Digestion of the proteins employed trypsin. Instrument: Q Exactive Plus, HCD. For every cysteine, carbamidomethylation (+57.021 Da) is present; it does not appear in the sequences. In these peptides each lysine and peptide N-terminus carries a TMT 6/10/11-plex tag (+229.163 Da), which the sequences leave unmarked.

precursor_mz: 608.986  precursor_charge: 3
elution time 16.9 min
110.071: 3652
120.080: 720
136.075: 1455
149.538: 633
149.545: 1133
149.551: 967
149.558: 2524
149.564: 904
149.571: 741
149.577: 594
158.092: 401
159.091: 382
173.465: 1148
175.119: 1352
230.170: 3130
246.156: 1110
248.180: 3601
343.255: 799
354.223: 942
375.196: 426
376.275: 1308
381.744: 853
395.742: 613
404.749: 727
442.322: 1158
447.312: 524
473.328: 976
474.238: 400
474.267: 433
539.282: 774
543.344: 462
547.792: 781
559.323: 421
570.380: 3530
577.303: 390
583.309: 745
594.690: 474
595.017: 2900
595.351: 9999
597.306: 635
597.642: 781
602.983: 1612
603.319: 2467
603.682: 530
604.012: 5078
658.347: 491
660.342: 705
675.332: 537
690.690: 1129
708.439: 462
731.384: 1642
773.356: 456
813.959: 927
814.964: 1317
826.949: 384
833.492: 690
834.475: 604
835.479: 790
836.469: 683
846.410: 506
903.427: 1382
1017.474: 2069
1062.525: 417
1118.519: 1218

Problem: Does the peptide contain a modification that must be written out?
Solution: No, none to report.

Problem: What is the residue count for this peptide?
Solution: Peptide length = 14 residues.

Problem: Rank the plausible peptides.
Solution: {"IVQHTNGDAWVEAR": "almost certain, 99%"}

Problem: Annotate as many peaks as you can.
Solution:
ion	m/z
imm. H	110.071
y1-17	158.092
imm. W	159.091
y1	175.119
cleaved tag	230.170
y2	246.156
b1	343.255
b4(2+)	354.223
y3	375.196
b5-18(2+)	395.742
b5(2+)	404.749
b2	442.322
y4	474.267
b8-17(2+)	539.282
b8(2+)	547.792
b3	570.380
b9(2+)	583.309
precursor-18(3+)	602.983
precursor-17(3+)	603.319
y5	660.342
y6	731.384
y7	846.410
y8	903.427
y9	1017.474
y10	1118.519

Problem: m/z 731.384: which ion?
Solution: You are looking at y6 at m/z 731.384, which corresponds to the last 6 residues (AWVEAR), charge 1+.

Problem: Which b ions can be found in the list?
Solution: b1, b2, b3, b4, b5, b8 and b9.